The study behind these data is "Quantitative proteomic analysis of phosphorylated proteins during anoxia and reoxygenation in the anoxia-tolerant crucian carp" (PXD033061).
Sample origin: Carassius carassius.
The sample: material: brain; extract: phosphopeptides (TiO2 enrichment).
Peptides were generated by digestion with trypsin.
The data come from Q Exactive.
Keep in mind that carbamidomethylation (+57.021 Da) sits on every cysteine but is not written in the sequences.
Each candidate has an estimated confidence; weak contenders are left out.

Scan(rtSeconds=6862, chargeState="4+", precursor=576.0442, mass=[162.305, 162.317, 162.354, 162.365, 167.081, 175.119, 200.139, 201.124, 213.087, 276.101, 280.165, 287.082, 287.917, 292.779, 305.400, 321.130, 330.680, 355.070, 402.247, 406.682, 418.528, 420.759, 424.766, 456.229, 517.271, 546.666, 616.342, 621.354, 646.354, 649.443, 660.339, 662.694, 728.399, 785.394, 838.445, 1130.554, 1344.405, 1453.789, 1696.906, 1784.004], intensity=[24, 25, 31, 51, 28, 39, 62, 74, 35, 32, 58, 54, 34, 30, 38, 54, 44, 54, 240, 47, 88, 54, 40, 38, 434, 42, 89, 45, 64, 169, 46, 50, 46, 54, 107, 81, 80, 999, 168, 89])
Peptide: NLS[Phospho]PIKDPDRLLQDVDINR
Est. probability: 90%
Formula: C95H162N29O35P
Monoisotopic mass: 2300.1526 Da
Error: -2.1 ppm
Explained intensity: 55%
Observed mass: 2300.148 Da
Residues the ladder does not order: N1-I5, K6-D7, P8-D9, R10-D14, I17-N18
Assigned peaks:
| m/z | ion |
|---|---|
| 175.119 | y1 |
| 200.139 | a2 |
| 213.087 | internal-DP |
| 402.247 | y3 |
| 517.271 | y4 |
| 616.342 | y5 |
| 621.354 | y10^2 |
| 1453.789 | y12 |
| 1696.906 | y14 |